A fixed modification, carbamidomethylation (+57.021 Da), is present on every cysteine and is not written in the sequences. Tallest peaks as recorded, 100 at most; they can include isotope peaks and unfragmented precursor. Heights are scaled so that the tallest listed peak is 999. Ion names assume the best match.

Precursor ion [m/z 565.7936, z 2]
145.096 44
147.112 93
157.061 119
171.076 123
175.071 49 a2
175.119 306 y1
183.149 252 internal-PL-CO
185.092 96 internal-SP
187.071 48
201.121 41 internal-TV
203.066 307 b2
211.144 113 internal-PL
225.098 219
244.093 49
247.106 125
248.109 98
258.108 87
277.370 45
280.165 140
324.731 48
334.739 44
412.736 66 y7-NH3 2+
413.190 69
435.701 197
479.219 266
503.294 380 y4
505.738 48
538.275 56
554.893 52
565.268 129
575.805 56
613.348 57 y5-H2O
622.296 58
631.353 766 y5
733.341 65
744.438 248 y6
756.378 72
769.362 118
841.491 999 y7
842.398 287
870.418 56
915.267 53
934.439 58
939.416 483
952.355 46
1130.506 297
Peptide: SDSPLQTVQR
Probability: 99%
Modified residues: none | Formula: C46H79N15O18 | Theoretical neutral mass: 1129.5728 Da | Mass error: -0.1 ppm | Protein: Dynein heavy chain 1, axonemal (CELE_Y77E11A.7, U4PEX3) | Organism: Caenorhabditis elegans | Observed mass: 1129.573 Da

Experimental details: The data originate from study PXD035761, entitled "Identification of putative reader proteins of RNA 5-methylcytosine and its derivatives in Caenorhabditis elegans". The biological source of the sample is Caenorhabditis elegans. Sample conditions: material: whole worm lysate, RNA bait pulldown; time: gravid adult; medium: NGM plates with E. coli HB101. Proteolytic enzyme: trypsin. These spectra were measured on Q Exactive. Fragments with a clear isotope pattern were recalculated as singly charged ions.